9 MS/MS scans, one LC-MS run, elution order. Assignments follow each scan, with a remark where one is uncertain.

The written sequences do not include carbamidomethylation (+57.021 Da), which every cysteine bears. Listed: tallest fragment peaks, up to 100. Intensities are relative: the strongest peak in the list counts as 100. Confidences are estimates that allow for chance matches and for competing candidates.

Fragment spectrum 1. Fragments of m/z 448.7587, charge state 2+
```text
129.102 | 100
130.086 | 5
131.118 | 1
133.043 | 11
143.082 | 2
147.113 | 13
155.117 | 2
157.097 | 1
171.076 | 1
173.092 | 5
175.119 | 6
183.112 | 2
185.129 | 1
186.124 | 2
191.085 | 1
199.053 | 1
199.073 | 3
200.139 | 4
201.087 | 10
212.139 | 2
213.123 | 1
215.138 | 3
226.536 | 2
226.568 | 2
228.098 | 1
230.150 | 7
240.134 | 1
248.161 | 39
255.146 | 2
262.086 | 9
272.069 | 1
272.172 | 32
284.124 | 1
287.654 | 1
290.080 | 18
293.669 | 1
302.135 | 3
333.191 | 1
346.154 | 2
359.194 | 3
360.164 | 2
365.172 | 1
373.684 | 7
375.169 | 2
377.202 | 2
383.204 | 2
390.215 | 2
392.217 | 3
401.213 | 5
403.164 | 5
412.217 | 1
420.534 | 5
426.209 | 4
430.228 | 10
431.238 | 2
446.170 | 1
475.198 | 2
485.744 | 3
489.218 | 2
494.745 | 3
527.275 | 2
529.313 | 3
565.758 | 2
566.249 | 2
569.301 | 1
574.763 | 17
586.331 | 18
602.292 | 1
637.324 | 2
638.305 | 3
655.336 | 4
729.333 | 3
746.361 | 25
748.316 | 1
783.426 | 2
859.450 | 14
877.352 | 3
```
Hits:
1. LKQHGWK - probable
Mods: none
Intensity explained: 29%
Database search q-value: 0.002
Protein's organism: Fervidobacterium pennivorans
Peaks accounted for: y1-H2O = 129.102, y1-NH3 = 130.086, y1 = 147.113, y2 = 333.191, y3 = 390.215, y6²⁺ = 392.217, y4 = 527.275, y5-NH3 = 638.305, y5 = 655.336, y6 = 783.426

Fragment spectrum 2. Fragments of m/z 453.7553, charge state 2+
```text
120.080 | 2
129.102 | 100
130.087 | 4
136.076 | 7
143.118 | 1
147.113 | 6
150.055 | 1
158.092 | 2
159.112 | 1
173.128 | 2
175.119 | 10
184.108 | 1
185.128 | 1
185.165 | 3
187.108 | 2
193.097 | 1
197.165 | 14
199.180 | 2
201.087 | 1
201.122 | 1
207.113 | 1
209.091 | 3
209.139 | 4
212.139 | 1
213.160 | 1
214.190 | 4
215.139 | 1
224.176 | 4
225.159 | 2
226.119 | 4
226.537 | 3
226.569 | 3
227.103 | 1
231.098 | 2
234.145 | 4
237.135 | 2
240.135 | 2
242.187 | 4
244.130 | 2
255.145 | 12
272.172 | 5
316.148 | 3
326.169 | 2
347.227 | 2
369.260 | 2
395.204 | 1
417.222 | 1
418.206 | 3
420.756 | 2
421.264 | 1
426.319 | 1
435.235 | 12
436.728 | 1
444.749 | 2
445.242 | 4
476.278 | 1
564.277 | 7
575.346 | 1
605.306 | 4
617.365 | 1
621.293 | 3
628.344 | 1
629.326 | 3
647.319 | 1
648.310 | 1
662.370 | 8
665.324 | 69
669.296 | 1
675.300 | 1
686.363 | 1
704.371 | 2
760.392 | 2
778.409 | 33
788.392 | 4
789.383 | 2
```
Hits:
1. KITEYPR - secure
Mods: none
Intensity explained: 45%
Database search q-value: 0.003
Protein's organism: Fervidobacterium pennivorans
Peaks accounted for: imm. Y = 136.076, y1-NH3 = 158.092, y1 = 175.119, a2 = 214.190, internal-IT = 215.139, b2-H2O = 224.176, b2-NH3 = 225.159, internal-TE = 231.098, b2 = 242.187, y2-NH3 = 255.145, y2 = 272.172, y3-H2O = 417.222, y3-NH3 = 418.206, y3 = 435.235, parent-H2O²⁺ = 444.749, parent-NH3²⁺ = 445.242, y4 = 564.277, y5-H2O = 647.319, y5 = 665.324, y6-H2O = 760.392, y6 = 778.409

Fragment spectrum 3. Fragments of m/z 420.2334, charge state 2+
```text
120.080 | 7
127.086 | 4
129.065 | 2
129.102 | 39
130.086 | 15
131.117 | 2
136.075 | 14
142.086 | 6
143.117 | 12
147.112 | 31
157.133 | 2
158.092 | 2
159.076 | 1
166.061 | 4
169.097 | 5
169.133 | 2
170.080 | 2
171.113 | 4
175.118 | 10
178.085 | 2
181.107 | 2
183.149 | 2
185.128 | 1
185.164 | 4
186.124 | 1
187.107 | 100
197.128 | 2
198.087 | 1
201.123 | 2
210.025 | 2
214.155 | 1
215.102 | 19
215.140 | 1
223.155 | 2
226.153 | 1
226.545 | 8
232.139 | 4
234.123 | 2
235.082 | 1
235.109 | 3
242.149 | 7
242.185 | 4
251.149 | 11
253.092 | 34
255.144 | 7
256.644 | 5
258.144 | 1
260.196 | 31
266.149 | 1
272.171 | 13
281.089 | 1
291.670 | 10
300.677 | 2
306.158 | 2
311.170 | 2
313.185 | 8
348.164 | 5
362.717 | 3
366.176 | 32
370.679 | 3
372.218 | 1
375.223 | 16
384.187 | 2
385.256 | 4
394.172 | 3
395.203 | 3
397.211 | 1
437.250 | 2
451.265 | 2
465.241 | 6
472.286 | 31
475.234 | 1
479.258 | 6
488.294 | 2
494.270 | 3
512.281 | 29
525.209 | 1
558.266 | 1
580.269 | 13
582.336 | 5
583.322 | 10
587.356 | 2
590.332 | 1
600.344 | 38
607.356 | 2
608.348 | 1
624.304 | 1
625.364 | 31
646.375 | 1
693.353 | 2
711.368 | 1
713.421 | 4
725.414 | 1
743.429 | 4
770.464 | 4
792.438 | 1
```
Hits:
1. DVIHDLK - probable
Mods: none
Intensity explained: 60%
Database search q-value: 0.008
Protein's organism: Fervidobacterium pennivorans
Peaks accounted for: y1-H2O = 129.102, y1-NH3 = 130.086, y1 = 147.112, a2 = 187.107, b2 = 215.102, internal-IH-CO = 223.155, y2-H2O = 242.185, internal-IH = 251.149, internal-HD = 253.092, y4²⁺ = 256.644, y2 = 260.196, y5²⁺ = 313.185, y6²⁺ = 362.717, internal-IHD = 366.176, y3 = 375.223, a4 = 437.250, b4 = 465.241, internal-IHDL = 479.258, y4-H2O = 494.270, y4 = 512.281, b5 = 580.269, y5-H2O = 607.356, y5 = 625.364, b6 = 693.353

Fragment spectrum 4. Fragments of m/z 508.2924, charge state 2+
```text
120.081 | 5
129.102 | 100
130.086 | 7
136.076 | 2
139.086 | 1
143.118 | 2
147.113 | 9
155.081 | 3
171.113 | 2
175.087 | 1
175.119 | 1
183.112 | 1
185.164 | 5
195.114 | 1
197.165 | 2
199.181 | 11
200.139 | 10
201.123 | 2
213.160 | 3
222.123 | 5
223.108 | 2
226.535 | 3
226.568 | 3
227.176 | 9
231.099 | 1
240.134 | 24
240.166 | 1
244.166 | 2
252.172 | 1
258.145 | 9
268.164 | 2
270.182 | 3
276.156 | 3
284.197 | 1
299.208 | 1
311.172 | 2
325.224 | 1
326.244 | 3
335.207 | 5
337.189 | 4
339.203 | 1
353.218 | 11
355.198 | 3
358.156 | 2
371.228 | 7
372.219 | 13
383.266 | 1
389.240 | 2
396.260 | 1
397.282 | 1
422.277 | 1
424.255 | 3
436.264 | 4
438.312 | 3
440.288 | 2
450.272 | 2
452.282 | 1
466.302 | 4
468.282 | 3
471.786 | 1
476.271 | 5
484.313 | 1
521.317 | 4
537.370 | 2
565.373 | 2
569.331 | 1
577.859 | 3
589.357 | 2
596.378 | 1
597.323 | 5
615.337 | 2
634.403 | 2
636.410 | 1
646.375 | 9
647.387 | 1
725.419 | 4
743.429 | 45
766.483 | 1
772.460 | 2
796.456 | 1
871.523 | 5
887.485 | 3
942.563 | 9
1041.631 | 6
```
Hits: not identified
A peptide near this m/z would explain some peaks: EKLIVAKPGISLEK (3+), giving y1 = 147.113, b2 = 258.145, y2 = 276.156, b3 = 371.228, y3 = 389.240, y4 = 476.271, b4 = 484.313, y5 = 589.357, y6 = 646.375, y7 = 743.429, y8 = 871.523, y9 = 942.563, y10 = 1041.631

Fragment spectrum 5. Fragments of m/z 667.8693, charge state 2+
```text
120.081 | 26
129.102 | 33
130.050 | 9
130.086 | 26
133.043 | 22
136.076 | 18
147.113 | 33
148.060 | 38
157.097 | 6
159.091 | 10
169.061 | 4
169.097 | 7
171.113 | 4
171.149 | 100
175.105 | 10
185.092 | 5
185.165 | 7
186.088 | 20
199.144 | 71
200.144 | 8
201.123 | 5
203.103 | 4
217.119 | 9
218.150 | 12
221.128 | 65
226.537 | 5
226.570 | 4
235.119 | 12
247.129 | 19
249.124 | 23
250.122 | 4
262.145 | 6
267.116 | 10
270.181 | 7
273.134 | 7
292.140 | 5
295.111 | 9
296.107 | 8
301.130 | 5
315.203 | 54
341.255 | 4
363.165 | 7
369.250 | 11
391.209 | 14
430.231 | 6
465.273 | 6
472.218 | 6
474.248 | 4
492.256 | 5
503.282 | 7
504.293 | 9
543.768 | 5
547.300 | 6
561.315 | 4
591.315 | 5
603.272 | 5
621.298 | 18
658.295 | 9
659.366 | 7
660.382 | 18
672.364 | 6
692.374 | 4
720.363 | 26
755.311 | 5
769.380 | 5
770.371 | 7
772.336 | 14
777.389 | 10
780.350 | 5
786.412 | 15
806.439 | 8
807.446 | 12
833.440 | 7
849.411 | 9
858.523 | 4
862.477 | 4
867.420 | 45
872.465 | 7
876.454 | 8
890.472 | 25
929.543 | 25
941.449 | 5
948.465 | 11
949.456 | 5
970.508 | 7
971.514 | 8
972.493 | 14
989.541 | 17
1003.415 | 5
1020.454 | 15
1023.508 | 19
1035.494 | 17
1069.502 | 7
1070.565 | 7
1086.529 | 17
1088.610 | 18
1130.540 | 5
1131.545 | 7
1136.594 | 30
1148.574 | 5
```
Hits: unknown

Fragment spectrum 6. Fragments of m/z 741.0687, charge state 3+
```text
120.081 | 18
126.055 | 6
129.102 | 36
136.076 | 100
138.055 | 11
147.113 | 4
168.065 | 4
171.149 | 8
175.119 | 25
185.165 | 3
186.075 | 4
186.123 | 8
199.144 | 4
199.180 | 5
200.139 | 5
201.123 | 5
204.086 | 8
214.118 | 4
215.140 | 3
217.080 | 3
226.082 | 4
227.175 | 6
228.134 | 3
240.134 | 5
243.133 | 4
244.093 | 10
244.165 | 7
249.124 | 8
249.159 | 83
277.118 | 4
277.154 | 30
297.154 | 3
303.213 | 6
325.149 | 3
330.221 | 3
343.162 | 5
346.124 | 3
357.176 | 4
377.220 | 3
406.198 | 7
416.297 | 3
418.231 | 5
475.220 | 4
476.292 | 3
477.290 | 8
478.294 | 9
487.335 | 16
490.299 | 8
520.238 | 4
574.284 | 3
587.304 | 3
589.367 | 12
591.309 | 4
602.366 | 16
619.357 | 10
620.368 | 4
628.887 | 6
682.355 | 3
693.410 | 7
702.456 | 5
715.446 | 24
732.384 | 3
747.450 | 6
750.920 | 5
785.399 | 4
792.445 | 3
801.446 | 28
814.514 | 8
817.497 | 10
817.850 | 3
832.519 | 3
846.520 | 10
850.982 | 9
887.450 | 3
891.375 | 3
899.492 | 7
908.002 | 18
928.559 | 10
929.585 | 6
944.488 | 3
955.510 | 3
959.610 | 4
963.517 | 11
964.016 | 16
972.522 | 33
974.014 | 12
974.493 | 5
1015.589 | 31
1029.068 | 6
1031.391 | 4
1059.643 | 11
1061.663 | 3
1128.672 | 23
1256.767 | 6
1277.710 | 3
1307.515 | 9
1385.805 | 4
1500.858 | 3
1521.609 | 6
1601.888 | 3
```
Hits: unassigned

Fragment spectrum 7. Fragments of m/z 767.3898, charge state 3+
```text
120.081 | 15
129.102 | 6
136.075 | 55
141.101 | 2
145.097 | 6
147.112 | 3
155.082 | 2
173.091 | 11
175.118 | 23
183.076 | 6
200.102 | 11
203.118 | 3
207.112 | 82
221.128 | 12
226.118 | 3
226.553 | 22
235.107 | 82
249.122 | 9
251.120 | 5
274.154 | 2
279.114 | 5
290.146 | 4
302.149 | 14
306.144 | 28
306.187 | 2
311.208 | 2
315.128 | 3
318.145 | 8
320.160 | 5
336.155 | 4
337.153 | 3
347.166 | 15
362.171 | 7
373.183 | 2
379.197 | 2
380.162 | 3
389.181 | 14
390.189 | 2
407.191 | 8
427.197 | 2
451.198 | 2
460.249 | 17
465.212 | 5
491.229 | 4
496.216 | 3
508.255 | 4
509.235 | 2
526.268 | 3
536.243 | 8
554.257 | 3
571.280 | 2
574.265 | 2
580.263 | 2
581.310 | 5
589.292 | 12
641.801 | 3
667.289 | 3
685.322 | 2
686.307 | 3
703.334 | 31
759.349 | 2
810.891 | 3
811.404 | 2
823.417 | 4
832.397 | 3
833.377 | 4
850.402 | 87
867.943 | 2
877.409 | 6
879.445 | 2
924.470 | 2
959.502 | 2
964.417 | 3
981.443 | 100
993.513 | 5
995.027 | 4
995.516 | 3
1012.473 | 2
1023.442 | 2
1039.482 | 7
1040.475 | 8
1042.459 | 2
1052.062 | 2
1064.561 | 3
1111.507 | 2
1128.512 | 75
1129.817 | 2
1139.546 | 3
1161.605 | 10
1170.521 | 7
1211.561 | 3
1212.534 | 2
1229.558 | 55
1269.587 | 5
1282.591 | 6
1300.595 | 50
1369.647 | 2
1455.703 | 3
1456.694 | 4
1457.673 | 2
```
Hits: no confident match
A peptide near this m/z would explain some peaks: AYATFMFNELGDR (2+), giving y1 = 175.118, b2 = 235.107, y2 = 290.146, b3 = 306.144, y3 = 347.166, b4 = 407.191, y4 = 460.249, b5 = 554.257, y5 = 589.292, y6 = 703.334, y7 = 850.402, y8 = 981.443, y9 = 1128.512, y10 = 1229.558, y11 = 1300.595

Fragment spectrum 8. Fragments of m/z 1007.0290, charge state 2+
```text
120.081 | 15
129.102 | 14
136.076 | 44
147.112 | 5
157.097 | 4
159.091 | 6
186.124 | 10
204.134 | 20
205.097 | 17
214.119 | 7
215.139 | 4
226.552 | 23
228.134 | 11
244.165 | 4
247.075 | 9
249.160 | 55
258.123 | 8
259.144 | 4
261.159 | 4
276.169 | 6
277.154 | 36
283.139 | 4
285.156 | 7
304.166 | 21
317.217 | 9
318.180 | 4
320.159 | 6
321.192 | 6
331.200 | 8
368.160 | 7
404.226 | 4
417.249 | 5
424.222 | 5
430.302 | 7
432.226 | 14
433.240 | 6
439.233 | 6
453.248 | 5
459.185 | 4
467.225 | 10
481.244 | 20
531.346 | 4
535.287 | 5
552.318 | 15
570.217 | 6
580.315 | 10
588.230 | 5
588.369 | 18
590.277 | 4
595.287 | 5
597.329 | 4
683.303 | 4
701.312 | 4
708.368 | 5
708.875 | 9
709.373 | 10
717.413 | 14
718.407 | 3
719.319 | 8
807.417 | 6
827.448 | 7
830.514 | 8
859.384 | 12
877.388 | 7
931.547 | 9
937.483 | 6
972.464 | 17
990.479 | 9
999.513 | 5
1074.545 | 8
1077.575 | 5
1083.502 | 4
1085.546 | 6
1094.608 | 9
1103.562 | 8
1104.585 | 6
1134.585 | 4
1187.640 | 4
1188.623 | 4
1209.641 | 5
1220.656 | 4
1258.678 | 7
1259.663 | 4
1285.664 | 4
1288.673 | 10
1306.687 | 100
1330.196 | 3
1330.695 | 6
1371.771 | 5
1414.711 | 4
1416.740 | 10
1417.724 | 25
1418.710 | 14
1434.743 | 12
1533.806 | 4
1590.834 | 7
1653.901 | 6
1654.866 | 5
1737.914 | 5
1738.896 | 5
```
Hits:
1. DMLPNALALHSMIFNVAR - outside chance
Peaks accounted for: imm. F = 120.081, b2 = 247.075, y15²⁺ = 827.448, y8 = 937.483, y9 = 1074.545, y10 = 1187.640, y11 = 1258.678, y12 = 1371.771, y15 = 1653.901
Probable second peptide in the scan: YIFGVQPDYTLEGTLIGK (2+), giving y1 = 147.112, y2 = 204.134, b2 = 277.154, y3 = 317.217, b3 = 424.222, y4 = 430.302, b4 = 481.244, b5 = 580.315, y6 = 588.369, y7 = 717.413, y9 = 931.547, y10 = 1094.608, y11 = 1209.641, y12 = 1306.687, y13 = 1434.743, y15 = 1590.834, y16 = 1737.914

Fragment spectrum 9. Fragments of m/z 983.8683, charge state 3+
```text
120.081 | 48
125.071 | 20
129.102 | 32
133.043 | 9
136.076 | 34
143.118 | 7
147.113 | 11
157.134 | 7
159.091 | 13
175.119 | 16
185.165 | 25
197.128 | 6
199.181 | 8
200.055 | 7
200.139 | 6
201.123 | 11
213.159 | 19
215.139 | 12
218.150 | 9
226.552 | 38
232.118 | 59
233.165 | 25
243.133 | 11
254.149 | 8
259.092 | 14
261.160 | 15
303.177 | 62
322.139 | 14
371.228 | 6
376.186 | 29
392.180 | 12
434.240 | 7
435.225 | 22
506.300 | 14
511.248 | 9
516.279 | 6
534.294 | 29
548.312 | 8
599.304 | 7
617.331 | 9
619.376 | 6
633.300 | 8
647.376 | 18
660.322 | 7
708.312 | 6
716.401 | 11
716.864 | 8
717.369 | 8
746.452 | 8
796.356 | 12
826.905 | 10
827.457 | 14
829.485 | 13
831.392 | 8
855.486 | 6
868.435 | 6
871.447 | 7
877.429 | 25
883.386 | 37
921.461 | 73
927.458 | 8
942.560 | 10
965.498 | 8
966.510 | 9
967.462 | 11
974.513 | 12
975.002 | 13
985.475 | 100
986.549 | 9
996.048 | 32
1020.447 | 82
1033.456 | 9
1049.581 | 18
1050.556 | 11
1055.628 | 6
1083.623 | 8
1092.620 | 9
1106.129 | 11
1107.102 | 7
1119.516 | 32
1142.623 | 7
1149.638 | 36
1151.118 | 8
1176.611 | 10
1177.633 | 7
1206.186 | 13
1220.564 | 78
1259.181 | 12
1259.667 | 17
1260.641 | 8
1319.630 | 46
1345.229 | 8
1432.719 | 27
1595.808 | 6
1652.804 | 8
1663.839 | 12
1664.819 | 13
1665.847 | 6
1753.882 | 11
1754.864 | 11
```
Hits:
1. FLDYLSLQSQITALRPESAITEAALAK - probable
Mods: none
Intensity explained: 18%
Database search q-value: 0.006
Protein's organism: Fervidobacterium pennivorans
Peaks accounted for: imm. F = 120.081, y1-H2O = 129.102, imm. Y = 136.076, y1 = 147.113, y2-H2O = 200.139, y2-NH3 = 201.123, y2 = 218.150, a2 = 233.165, b2 = 261.160, b3 = 376.186, y20²⁺ = 1049.581, y21²⁺ = 1106.129, y22²⁺ = 1149.638, y23²⁺ = 1206.186, y25²⁺ = 1345.229

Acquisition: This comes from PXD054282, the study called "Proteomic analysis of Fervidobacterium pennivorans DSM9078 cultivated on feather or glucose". Organism(s): Fervidobacterium pennivorans DSM 9078. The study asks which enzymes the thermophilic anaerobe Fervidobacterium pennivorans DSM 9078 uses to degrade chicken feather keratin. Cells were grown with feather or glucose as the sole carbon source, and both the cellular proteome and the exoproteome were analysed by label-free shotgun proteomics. Recorded for this sample: strain: DSM 9078; genome: CP003260. Protease for the digest: trypsin. Instrument | Orbitrap Exploris 480.